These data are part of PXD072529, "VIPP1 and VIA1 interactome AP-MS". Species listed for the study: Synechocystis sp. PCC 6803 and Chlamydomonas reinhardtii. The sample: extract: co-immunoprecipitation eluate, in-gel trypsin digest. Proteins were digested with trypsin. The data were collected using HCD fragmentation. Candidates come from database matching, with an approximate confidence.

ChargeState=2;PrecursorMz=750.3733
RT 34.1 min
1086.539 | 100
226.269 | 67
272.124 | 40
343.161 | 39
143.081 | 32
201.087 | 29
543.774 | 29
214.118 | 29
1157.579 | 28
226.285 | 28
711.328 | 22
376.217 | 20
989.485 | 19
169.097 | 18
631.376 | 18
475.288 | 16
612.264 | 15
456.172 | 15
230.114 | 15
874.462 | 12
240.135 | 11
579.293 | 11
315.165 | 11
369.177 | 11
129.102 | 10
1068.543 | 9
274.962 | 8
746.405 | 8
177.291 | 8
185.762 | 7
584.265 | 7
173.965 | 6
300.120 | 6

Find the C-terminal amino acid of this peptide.
Residue: lysine (K).

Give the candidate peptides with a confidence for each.
  AAAEAPDQDGVVTQK: 0.99

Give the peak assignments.
129.102 = y(1)-H2O, 143.081 = b(2), 169.097 = AP internal, 201.087 = AE internal, 214.118 = b(3), 230.114 = TQ internal, 272.124 = AAE internal, 315.165 = a(4), 343.161 = b(4), 369.177 = AEAP internal, 376.217 = y(3), 456.172 = PDQD internal, 475.288 = y(4), 543.774 = y(10)^2, 579.293 = y(11)^2, 612.264 = PDQDGV internal, 631.376 = y(6), 746.405 = y(7), 874.462 = y(8), 989.485 = y(9), 1086.539 = y(10), 1157.579 = y(11)